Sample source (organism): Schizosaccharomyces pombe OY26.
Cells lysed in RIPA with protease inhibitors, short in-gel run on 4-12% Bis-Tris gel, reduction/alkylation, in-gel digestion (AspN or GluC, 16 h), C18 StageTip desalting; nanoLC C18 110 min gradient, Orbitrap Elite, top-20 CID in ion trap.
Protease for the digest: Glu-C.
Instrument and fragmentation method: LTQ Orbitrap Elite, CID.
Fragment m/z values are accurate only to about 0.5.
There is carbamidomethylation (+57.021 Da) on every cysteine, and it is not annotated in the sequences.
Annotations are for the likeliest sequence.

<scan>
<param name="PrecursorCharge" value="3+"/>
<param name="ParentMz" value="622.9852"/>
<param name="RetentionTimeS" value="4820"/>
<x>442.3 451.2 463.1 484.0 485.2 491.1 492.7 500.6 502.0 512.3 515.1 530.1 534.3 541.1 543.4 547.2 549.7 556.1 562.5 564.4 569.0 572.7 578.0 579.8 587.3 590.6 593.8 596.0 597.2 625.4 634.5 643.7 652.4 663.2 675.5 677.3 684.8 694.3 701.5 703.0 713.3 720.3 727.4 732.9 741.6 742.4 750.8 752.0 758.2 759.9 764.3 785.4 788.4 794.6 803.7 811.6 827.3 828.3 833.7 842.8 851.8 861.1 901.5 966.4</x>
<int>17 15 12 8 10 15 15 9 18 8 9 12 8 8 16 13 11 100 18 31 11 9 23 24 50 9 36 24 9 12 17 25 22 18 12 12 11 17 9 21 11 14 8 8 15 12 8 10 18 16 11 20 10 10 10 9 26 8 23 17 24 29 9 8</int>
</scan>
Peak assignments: b8^2 (451.2); y4 (463.1); b9^2 (502.0); y5 (564.4); b11-H2O^2 or b11-NH3^2 (587.3); b11^2 (596.0); b12^2 (652.4); y6 (677.3); b6 (701.5); b13^2 (703.0); b14-H2O^2 (750.8); b14^2 (759.9); y7 (764.3); b7 (788.4); b8 (901.5); y9 (966.4)
Peptide matches:
  TTRTLQSLTTSLTNSNE 99%
Modified residues: none
Formula: C75H131N23O32
Theoretical neutral mass: 1865.9330 Da
Mass error: +0.4 ppm
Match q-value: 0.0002
Source protein: Fatty acid synthase subunit alpha (fas2, Q10289)